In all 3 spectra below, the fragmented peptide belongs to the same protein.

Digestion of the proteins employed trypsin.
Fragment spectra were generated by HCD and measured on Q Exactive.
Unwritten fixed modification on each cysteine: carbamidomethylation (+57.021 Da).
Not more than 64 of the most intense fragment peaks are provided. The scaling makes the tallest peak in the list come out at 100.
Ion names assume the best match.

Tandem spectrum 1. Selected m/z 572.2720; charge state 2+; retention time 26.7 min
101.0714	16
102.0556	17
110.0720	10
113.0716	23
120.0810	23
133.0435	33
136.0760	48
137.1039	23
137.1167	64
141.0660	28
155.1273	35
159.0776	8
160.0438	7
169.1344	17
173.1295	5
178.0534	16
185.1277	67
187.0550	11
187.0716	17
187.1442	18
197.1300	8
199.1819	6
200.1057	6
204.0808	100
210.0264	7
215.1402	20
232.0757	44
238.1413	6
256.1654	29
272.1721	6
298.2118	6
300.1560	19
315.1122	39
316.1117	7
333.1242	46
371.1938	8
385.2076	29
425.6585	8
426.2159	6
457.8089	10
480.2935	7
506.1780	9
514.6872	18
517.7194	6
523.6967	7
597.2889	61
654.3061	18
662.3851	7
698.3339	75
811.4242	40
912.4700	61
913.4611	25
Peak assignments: y1 +R(+10.01) (185.1277); y2 +A (256.1654); y3 +E (385.2076); y5 +PD (597.2889); y6 +T (698.3339); y7 +I (811.4242); y8 +T (912.4700); b2 +CA (232.0757); b3 +T (333.1242); b3-H2O (315.1122); a1 (133.0435); a2 (204.0808); int TI-CO (187.1442); int TI-H2O (197.1300); int TI (215.1402); imm E (102.0556)
Best hit: CATITPDEAR(+10.01) - 99%

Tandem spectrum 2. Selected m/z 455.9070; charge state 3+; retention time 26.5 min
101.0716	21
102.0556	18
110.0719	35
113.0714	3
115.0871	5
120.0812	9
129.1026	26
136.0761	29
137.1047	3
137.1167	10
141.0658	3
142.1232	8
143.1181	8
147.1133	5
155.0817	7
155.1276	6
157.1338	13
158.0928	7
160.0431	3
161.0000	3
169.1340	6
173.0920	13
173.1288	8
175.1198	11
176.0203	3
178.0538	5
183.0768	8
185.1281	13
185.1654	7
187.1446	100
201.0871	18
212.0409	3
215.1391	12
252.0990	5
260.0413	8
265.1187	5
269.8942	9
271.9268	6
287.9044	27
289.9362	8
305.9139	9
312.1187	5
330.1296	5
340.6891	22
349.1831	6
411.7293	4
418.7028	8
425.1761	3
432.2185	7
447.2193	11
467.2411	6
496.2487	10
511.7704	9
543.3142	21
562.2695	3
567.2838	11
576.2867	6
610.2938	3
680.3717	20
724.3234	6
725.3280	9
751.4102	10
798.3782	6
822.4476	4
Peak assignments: y1 +R(+10.01) (185.1281); y5 (543.3142); y6 +H (680.3717); y6++ (340.6891); y7 +A (751.4102); y8 +A (822.4476); y8++ (411.7293); y10++ +AE (511.7704); y11++ +E (576.2867); b2 +TI (215.1391); y9-H2O++ (467.2411); y11-H2O++ (567.2838); a2 (187.1446); int EAE-H2O (312.1187); int EAE (330.1296); imm E (102.0556); imm H (110.0719)
Best hit: TIEAEAAHGTVTR(+10.01) - 99%

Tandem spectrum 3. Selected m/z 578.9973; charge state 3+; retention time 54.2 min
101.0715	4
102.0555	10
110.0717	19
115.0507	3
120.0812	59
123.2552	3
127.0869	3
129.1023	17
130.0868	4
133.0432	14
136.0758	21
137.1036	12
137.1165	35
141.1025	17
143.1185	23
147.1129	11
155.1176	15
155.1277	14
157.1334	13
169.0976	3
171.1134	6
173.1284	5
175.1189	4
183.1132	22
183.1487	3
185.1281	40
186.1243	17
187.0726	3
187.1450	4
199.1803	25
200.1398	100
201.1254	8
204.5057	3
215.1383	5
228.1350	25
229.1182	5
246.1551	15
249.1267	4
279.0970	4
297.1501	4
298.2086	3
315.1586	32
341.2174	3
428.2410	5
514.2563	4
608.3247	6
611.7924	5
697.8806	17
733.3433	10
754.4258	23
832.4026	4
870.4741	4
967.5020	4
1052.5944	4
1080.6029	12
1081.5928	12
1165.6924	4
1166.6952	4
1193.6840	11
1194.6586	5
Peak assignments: y1 +K(+8.01) (155.1277); y2 +C (315.1586); y3 +I (428.2410); y8 (1080.6029); y12++ (697.8806); y13++ +L (754.4258); b2 +NI (228.1350); b3 +L (341.2174); b11 (1194.6586); y1-H2O (137.1165); y2-H2O (297.1501); a2 (200.1398); imm E (102.0555); imm F (120.0812); imm C(cam) (133.0432)
Best hit: NILGGTVFR(+10.01)EPIICK(+8.01) - 99%

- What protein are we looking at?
  Isocitrate dehydrogenase [NADP], mitochondrial (IDH2, P48735, Homo sapiens).

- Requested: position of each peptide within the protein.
  CATITPDEAR (113-122), NILGGTVFREPIICK (141-155), TIEAEAAHGTVTR (341-353).

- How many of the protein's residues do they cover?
  The peptides include 38 of the 452 residues of the protein (8%).